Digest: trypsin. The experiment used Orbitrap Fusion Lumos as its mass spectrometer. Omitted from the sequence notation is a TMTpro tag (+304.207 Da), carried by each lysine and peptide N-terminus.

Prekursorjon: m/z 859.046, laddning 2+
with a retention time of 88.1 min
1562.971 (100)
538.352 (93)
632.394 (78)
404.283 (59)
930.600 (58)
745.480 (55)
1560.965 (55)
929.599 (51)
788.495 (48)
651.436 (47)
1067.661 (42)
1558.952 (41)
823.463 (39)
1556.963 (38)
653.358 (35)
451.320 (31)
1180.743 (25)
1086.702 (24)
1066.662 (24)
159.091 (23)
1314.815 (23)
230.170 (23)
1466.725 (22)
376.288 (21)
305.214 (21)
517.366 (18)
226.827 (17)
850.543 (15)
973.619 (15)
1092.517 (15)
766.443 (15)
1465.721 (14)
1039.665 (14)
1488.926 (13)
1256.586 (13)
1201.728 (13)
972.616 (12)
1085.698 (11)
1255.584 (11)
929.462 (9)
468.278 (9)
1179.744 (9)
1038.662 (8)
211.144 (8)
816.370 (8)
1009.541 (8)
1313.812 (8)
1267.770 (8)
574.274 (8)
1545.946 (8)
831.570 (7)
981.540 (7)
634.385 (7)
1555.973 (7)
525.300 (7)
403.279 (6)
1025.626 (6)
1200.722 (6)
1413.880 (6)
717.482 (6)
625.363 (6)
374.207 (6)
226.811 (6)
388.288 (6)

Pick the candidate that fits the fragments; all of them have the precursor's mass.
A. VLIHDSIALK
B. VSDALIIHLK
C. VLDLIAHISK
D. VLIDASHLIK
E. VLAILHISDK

C fits best.

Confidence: 99%
Explained peaks:
305.214: intact tag
376.288: a1
404.283: b1
451.320: y1
517.366: b2
538.352: y2
632.394: b3
651.436: y3
717.482: a4
745.480: b4
788.495: y4
929.599: b6
930.600: b6 isotope
972.616: y6
1038.662: a7
1066.662: b7
1085.698: y7
1179.744: b8
1200.722: y8
1313.812: y9
Probably mixed in: YGQLGWTPLYYLNQHFDR/3 at m/z 859.10, with b2 525.300, y4 574.274, b3 653.358, b4 766.443, y6 816.370, b5 823.463, y7 929.462, b6 1009.541, y8 1092.517, y9 1255.584, y11 1465.721